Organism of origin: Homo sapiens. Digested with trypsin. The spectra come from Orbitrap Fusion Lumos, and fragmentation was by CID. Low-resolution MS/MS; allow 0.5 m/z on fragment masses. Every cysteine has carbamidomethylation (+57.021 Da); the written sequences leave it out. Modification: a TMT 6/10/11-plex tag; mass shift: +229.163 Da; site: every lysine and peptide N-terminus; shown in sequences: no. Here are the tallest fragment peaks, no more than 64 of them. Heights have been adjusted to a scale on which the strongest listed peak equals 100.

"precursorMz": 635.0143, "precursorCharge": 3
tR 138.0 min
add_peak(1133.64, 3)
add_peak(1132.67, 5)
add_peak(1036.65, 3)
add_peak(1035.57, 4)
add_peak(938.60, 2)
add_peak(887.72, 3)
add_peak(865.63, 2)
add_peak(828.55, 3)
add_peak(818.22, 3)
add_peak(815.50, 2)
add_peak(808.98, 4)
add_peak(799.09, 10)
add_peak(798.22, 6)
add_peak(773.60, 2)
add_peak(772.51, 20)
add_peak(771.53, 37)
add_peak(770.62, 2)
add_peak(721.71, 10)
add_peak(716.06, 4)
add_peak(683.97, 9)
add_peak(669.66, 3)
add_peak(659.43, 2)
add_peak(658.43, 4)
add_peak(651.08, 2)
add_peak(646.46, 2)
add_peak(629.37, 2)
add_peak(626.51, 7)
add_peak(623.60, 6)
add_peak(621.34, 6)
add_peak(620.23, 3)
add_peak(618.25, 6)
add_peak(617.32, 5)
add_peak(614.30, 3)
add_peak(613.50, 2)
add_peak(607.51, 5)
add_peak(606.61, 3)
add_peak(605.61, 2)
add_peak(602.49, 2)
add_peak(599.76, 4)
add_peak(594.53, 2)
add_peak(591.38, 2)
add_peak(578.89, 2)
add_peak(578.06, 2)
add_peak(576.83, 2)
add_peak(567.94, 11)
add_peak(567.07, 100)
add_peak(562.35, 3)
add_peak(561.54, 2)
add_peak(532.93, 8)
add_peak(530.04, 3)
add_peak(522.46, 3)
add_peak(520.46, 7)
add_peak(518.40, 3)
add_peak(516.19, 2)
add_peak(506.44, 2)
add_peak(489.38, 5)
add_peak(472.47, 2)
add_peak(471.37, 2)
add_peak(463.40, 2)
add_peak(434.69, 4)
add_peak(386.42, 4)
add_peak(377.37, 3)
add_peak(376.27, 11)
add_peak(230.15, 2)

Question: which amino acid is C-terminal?
Arginine [R].

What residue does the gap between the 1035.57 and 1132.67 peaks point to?
The observed gap, 97.10, agrees with the residue mass of proline (P), 97.05.

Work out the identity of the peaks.
518.40 (y8 2+), 567.07 (y9 2+), 623.60 (y10 2+), 658.43 (b3), 659.43 (b3 iso1), 771.53 (b4), 772.51 (b4 iso1), 938.60 (y7), 1035.57 (y8), 1036.65 (y8 iso1), 1132.67 (y9), 1133.64 (y9 iso1)

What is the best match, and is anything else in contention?
1. EIWLPPPQFYEVR (0.98)

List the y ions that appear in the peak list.
y7, y8, y9 and y10.

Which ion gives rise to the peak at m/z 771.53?
m/z 771.53 is assigned as b4, that is, the first 4 residues (EIWL), charge 1+.

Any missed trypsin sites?
Missed sites: 0.

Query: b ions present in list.
b3 and b4.